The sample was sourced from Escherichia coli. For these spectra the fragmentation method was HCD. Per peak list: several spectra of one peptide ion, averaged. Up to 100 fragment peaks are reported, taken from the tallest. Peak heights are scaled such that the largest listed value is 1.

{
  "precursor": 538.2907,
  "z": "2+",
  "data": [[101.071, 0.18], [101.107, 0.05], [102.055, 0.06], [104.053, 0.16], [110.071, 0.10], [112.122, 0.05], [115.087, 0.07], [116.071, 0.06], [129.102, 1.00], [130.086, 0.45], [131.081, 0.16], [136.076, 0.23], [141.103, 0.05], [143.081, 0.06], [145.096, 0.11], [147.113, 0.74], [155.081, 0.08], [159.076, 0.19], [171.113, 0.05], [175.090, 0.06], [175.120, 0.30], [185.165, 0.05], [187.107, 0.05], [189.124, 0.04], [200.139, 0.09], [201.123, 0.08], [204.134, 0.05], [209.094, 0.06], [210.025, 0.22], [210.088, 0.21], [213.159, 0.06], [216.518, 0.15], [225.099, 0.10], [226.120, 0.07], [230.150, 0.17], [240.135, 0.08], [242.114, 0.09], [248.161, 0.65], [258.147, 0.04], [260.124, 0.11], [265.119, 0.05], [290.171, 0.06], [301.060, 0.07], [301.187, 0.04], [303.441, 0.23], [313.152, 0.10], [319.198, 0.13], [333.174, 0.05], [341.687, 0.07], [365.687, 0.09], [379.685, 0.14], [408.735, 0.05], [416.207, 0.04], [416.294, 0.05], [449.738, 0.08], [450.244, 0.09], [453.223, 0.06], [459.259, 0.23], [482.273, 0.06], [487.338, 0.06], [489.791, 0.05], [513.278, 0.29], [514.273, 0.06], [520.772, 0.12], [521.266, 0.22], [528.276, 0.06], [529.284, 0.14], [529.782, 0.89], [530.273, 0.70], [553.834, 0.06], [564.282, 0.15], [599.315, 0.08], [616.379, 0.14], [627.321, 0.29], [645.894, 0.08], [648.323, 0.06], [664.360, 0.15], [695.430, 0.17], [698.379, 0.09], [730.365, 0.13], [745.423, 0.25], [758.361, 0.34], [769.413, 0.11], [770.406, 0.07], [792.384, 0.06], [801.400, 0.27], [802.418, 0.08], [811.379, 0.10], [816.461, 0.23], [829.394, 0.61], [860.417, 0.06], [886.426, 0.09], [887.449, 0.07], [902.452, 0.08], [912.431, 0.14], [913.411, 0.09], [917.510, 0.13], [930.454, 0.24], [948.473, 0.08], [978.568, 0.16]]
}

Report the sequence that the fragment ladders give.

The precursor m/z of 538.2907 at charge 2+ translates to a neutral mass of 1074.567 Da.

For the y series, read from the C-terminus and start from water plus a proton (19.018):
y1 175.120: +156.102 = R
y3 416.294: +241.174 = maybe K + L/I; order not shown
y4 487.338: +71.044 = A
y5 616.379: +129.041 = E
y6 745.423: +129.044 = E
y7 816.461: +71.038 = A
y8 917.510: +101.049 = T
The last y ion falls 158.06 short of MH+, which corresponds to maybe A + S, or G + T; order not shown

b ladder (N-terminus first), start = proton (1.007):
b2 159.076: +158.069 = maybe A + S, or G + T; order not shown
b3 260.124: +101.048 = T

Reading, N- to C-terminus: [158.069]TAEEA[241.174]R (unresolved stretches are given as masses).

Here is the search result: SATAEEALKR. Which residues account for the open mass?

Gap 158.069 -> SA (158.069)
Gap 241.174 -> LK (241.179)
The whole peptide comes to 1074.567 Da, against 1074.567 measured.

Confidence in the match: high, 99%
Annotated peaks: y1 at 175.120 | y3 at 416.294 | y4 at 487.338 | y5 at 616.379 | y6 at 745.423 | y7 at 816.461 | y7^2 at 408.735 | y8 at 917.510 | y8^2 at 459.259 | b2 at 159.076 | b3 at 260.124 | b3-H2O at 242.114 | b4-H2O at 313.152 | a2 at 131.081 | p-H2O^2 at 529.284 | p-NH3^2 at 529.782 | immonium K at 101.107 | immonium E at 102.055